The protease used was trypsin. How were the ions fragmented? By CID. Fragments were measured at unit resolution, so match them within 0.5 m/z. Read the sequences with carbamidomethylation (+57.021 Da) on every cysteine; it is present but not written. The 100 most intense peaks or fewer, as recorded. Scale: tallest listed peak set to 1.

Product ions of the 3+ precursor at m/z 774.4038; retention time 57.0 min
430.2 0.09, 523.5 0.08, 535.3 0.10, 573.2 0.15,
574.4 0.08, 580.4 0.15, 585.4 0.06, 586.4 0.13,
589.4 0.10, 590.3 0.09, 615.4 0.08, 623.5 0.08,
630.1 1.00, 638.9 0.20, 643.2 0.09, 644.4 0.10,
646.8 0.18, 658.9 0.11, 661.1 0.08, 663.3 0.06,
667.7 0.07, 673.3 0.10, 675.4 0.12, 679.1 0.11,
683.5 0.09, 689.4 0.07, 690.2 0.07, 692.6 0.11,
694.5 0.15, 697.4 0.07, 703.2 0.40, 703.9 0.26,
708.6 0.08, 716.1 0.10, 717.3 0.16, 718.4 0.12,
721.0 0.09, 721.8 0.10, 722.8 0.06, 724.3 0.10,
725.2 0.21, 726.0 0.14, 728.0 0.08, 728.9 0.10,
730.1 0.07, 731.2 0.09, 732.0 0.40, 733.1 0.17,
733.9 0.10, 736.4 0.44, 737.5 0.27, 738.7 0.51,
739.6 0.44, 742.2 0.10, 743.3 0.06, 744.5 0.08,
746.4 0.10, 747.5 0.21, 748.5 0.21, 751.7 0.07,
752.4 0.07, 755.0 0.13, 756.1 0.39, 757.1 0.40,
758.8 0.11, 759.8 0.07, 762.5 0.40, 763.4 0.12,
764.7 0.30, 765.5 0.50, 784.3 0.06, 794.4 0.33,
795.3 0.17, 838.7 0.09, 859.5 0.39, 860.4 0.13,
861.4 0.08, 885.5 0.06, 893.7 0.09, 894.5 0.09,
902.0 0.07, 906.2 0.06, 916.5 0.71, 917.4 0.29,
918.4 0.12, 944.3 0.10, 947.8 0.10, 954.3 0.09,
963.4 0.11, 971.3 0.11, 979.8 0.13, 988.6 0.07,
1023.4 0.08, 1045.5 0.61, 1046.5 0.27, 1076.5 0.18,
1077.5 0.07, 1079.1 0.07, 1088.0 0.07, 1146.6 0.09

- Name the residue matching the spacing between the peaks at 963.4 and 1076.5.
  The two peaks differ by 113.1; this matches leucine or isoleucine (L/I), residue mass 113.1.

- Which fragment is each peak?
  916.5 y_9
1045.5 y_10
736.4 y_14++
703.2 b_14++
732.0 b_15++
762.5 y_7
859.5 y_8
917.4 y_9 isotope
1046.5 y_10 isotope
638.9 b_13++
1076.5 b_11
860.4 y_8 isotope
763.4 y_7 isotope
963.4 b_10
535.3 y_5
589.4 b_12++
623.5 y_12++
1023.4 b_21++
1077.5 b_11 isotope
1088.0 b_22++

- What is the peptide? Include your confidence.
  AVADHGDLALITVEGPQVTASEK (confidence 99%)

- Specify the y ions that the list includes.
  y5, y7, y8, y9, y10, y12 and y14.

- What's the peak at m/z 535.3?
  Assignment for m/z 535.3: y_5, i.e. the last 5 residues (TASEK), charge 1+.

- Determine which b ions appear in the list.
  b10, b11, b12, b13, b14, b15, b21 and b22.